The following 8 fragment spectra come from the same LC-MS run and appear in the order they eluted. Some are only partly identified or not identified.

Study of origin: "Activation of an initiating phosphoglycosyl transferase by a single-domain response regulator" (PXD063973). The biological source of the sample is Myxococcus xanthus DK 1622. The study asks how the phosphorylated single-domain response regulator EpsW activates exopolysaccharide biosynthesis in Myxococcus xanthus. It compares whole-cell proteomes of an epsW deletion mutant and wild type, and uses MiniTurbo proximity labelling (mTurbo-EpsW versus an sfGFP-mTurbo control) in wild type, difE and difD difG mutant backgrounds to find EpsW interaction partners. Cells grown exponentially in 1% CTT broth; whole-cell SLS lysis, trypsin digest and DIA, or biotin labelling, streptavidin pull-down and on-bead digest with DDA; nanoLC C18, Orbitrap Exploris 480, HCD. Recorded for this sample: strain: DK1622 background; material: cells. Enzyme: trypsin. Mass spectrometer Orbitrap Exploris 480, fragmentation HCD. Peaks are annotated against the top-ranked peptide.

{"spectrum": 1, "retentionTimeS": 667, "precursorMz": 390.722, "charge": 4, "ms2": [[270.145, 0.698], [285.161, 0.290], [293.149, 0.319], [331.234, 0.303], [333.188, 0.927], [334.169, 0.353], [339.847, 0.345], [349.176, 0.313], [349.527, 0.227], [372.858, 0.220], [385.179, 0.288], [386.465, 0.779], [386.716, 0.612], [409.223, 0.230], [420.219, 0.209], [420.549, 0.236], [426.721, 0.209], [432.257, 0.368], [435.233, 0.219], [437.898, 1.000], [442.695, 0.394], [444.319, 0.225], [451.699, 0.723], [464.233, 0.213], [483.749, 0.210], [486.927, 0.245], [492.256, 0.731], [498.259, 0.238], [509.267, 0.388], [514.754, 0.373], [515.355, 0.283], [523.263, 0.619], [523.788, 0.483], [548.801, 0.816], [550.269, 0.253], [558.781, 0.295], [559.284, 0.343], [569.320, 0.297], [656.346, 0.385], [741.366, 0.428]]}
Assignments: y3 +LAK 331.23; y4 +L 444.32; y5 +A 515.36; y10++ 523.79; y10+++ 349.53; b10++ 523.26; b10+++ 349.18; b11++ +A 558.78; b11+++ 372.86; b10-NH3++ 514.75; b11-NH3++ 550.27; prec-NH3++++ 386.47; int TAVH 409.22; prec-NH3++++ isotope 386.72; b11++ isotope 559.28
Putative peptide: KNTAVHEAGHALLAK
Conf.: strong, 90%
Modifications: none
Chemical formula: C68H114N22O20
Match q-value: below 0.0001
Protein: ATP-dependent zinc metalloprotease FtsH (ftsH, Q1D491)
Neutral mass: 1558.859 Da

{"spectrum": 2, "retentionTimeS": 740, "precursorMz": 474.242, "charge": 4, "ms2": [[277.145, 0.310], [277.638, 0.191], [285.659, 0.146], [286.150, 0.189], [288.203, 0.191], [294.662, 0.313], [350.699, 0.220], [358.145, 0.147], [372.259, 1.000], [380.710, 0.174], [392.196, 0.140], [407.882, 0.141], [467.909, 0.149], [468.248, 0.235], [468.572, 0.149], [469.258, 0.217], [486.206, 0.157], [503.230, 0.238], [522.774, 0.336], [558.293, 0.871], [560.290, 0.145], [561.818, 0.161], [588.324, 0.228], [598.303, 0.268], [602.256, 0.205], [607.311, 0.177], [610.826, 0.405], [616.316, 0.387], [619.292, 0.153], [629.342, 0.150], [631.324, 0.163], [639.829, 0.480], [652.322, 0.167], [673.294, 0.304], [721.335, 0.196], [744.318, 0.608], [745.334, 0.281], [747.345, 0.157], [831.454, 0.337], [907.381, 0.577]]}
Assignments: y3 +PKK 372.26; y9++ 522.77; y10++ +A 558.29; y11++ +Y 639.83; b4 503.23; b5 +I 616.32; y11-NH3++ 631.32; b3-NH3 358.15; b4-NH3 486.21; b5-H2O 598.30
Putative peptide: QVM(ox)QIYAATNRDDPKK
Conf.: strong, 90%
Modifications: oxidation on M3
Chemical formula: C80H132N24O27S
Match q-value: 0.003
Protein: ATP synthase subunit alpha (atpA, Q1CWT2)
Neutral mass: 1892.939 Da

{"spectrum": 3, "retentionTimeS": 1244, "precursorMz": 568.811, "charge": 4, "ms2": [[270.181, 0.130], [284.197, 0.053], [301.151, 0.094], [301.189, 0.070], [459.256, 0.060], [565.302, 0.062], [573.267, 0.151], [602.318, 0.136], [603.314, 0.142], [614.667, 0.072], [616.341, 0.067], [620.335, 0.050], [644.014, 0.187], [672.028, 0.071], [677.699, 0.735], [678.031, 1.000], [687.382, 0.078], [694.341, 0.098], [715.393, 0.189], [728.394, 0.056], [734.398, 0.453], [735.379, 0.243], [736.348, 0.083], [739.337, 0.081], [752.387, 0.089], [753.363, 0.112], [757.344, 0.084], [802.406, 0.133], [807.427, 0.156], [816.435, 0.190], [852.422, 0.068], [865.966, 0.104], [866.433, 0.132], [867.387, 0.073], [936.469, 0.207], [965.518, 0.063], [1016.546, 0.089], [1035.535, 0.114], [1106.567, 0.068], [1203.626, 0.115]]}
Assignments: y3 +GPK 301.19; y5 +TY 565.30; y6 +E 694.34; y7 +L 807.43; y8 +E 936.47; y9 +V 1035.54; y10 +A 1106.57; y11 +P 1203.63; y11++ 602.32; y14++ +GDK 752.39; y15++ +K 816.44; y16++ +V 865.97; y17+++ +Q 620.34; y18++ +A 965.52; y18+++ 644.01; y19+++ +T 677.70; y20+++ +I 715.39; y21+++ +G 734.40; int TAQ 301.15; y19+++ isotope 678.03
Putative peptide: AGITAQVKGDKPAVELETYGPK
Conf.: very strong, 99%
Modifications: none
Chemical formula: C101H166N26O33
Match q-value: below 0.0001
Protein: Peptidyl-prolyl cis-trans isomerase (MXAN_7110, Q1CWK0)
Neutral mass: 2271.215 Da
Further peaks fit a co-eluting peptide: RSVDDPSFDADVNIR, 3+, precursor 569.28. Ions: b5 573.27; y5 616.34; y6 687.38; b7 757.34; y7 802.41

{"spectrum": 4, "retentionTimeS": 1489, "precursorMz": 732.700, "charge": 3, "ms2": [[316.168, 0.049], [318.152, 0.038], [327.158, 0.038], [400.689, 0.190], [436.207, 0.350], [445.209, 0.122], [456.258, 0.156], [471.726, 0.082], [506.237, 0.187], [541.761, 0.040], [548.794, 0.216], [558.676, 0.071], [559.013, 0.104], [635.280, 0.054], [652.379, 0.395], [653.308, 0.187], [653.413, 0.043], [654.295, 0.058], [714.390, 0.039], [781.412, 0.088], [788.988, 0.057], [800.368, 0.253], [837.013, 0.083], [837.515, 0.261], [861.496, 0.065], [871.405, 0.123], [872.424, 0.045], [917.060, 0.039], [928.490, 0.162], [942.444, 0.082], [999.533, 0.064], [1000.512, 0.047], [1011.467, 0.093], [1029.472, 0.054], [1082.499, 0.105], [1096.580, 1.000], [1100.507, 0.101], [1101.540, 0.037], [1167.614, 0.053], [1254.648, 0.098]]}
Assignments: y4 456.26; y6 +PV 652.38; y8 +FE 928.49; y9 +A 999.53; y10 +P 1096.58; y10++ 548.79; y11 +A 1167.61; y12 +S 1254.65; b8++ 327.16; b9 +F 800.37; b9++ 400.69; b10 +A 871.41; b10++ 436.21; b11 +A 942.44; b11++ 471.73; b12 +S 1029.47; b13 +A 1100.51; b8-H2O++ 318.15; b12-H2O 1011.47; b12-H2O++ 506.24; b13-H2O 1082.50; b13-H2O++ 541.76; int PAF 316.17; int PAFE 445.21
Putative peptide: AHGAASSAFAASAPAFEPVPSPR
Conf.: very strong, 99%
Modifications: none
Chemical formula: C98H146N28O30
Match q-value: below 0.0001
Protein: Response regulator (MXAN_2050, Q1DAP4)
Neutral mass: 2195.078 Da

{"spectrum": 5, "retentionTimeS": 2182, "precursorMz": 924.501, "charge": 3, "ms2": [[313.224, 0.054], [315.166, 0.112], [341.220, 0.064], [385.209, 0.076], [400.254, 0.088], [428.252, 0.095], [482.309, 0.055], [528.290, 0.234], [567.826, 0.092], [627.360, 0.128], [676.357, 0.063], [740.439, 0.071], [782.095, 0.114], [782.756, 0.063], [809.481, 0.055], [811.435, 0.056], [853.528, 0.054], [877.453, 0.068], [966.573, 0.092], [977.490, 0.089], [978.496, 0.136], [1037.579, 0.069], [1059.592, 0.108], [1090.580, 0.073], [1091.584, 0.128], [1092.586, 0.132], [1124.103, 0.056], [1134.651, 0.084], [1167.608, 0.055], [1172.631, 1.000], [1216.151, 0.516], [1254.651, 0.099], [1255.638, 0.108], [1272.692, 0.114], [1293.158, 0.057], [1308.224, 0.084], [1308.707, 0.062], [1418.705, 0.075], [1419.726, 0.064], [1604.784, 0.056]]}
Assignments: y4 482.31; y7 +EVV 809.48; y10 +PLD 1134.65; y10++ 567.83; y20++ 1059.59; y21++ +E 1124.10; y22++ +P 1172.63; y23++ +S 1216.15; y24++ +L 1272.69; y25++ +A 1308.22; b4 341.22; b5 +S 428.25; a4 313.22; a5 400.25
Putative peptide: GVALSPEGEATALRDVAPLDEVVPLPR
Conf.: strong, 90%
Modifications: none
Chemical formula: C122H203N33O40
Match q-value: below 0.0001
Protein: Peptidase, M24 (Methionyl aminopeptidase 1) family (MXAN_0764, Q1DE93)
Neutral mass: 2770.481 Da

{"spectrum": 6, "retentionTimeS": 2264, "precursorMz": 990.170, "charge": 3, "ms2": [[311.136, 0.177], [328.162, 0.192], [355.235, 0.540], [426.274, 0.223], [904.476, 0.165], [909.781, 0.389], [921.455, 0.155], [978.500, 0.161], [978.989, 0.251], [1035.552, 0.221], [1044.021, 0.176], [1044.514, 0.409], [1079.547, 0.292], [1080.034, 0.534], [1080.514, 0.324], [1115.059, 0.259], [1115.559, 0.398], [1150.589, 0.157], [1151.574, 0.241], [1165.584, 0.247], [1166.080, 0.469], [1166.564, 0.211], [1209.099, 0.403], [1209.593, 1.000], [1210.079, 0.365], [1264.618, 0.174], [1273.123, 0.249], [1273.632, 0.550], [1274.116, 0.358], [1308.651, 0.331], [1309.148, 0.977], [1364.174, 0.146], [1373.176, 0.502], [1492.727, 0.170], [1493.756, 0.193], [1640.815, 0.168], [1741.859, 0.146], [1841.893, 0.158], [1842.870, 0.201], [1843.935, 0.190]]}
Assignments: b3 +LIQ 355.24; b4 +A 426.27
Putative peptide: LIQAQSTAAMLTTFNEVDMGEVMALRK
Conf.: weak, 60%
Neutral mass: 2967.488 Da

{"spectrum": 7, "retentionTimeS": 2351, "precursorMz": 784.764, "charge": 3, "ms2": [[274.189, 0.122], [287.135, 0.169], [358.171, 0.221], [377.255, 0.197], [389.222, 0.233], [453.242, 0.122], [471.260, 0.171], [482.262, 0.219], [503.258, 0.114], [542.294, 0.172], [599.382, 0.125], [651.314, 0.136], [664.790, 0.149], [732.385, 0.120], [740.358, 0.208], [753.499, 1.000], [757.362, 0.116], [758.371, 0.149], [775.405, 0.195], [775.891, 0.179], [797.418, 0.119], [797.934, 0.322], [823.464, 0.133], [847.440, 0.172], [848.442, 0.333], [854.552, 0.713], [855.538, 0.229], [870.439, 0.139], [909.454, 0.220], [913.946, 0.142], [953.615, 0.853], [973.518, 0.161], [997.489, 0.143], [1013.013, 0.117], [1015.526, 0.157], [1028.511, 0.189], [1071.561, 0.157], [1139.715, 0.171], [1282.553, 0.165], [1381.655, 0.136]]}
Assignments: y7 753.50; y7++ 377.26; y8 +T 854.55; y9 +V 953.62; y11 +SV 1139.72; b3 +ASQ 287.14; b4 +A 358.17; b5 +L 471.26; b6 +A 542.29; b8 +SE 758.37; b5-H2O 453.24; b8-H2O 740.36; b15-H2O 1381.66
Putative peptide: ASQALASEPEASASVVTPIAALLR
Conf.: strong, 90%
Modifications: none
Chemical formula: C102H174N28O35
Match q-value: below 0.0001
Protein: Phenolphthiocerol/phthiocerol polyketide synthase subunit E (MXAN_4001, Q1D592)
Neutral mass: 2351.270 Da

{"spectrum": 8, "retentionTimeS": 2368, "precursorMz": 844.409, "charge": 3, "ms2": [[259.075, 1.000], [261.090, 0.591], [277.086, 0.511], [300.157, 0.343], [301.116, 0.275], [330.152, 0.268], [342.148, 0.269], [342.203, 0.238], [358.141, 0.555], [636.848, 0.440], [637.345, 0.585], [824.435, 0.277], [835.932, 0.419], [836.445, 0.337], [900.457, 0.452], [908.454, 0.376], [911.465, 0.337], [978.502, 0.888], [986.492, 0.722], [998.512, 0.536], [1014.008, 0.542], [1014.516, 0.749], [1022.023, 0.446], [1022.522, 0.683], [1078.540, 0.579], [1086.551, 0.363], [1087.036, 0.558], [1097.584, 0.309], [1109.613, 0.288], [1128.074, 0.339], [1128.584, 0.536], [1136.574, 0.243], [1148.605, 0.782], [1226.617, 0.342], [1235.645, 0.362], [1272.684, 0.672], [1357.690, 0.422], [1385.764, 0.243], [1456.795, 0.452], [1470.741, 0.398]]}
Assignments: y7 824.44; y8 +S 911.47; y9 +S 998.51; y10 +V 1097.58; y11 +E 1226.62; y13 +IM 1470.74; y15++ +TV 835.93; y16++ +E 900.46; y18++ +GV 978.50; y19++ +A 1014.01; y20++ +E 1078.54; y21++ +V 1128.07; b2 +EM(ox) 277.09; y5-NH3++ 300.16; b2-H2O 259.08; b3-H2O 358.14; int ME 261.09; y19++ isotope 1014.52; y21++ isotope 1128.58
Putative peptide: EM(ox)VEAGVETVIMEVSSHALAQER
Conf.: very strong, 99%
Modifications: oxidation on M2
Chemical formula: C105H175N29O39S2
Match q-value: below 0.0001
Protein: UDP-N-acetylmuramoyl-L-alanyl-D-glutamate--2,6-diaminopimelate ligase (murE, Q1D0S5)
Neutral mass: 2530.205 Da